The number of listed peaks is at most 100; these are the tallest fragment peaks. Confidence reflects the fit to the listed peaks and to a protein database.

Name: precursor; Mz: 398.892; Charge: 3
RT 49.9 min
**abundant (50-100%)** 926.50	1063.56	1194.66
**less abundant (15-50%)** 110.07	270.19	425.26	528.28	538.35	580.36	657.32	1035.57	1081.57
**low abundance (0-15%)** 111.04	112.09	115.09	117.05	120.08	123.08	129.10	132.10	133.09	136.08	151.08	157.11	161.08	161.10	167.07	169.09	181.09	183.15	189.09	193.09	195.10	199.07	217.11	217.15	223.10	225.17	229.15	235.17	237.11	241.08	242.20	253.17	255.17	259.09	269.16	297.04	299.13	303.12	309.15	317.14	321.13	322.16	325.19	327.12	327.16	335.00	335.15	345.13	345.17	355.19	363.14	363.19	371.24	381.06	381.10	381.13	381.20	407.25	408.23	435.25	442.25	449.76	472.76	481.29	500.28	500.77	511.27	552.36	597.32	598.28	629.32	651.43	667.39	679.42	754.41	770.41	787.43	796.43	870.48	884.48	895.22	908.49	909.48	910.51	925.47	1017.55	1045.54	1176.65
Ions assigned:
| m/z | ion |
|---|---|
| 132.10 | y1 +L |
| 269.16 | y2 +H |
| 425.26 | y3 +R |
| 538.35 | y4 +I |
| 667.39 | y5 +E |
| 796.43 | y6 +E |
| 925.47 | y7 +E |
| 270.19 | b2 +RL |
| 528.28 | b4 +EE |
| 657.32 | b5 +E |
| 770.41 | b6 +I |
| 926.50 | b7 +R |
| 1063.56 | b8 +H |
| 407.25 | y3-H2O |
| 408.23 | y3-NH3 |
| 325.19 | y5-H2O^2+ |
| 511.27 | y8-NH3^2+ |
| 253.17 | b2-NH3 |
| 908.49 | b7-H2O |
| 909.48 | b7-NH3 |
| 242.20 | a2 |
| 371.24 | a3 |
| 500.28 | a4 |
| 629.32 | a5 |
| 1035.57 | a8 |
| 1194.66 | prec |
| 241.08 | EE-H2O internal |
| 259.09 | EE internal |
| 110.07 | imm. H |
| 112.09 | imm. R-NH3 |
Sequence: RLEEEIRHL
Posterior probability: 0.99
Mods: none
Molecular formula: C51H87N17O16
Share of listed intensity explained: 64%
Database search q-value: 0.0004
Precursor neutral mass: 1193.654 Da
Stretches of unproven order: R1-L2

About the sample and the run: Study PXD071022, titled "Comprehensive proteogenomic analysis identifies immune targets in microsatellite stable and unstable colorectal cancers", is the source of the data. The sample was sourced from Homo sapiens. Sample details: material: primary tumor tissue (colon); clinical group: mucinous adenocarcinoma; extract: HLA class I peptides (W6/32 immunoprecipitation). Data were acquired on peptides that had not been treated with a protease. The mass spectrometer was Orbitrap Ascend.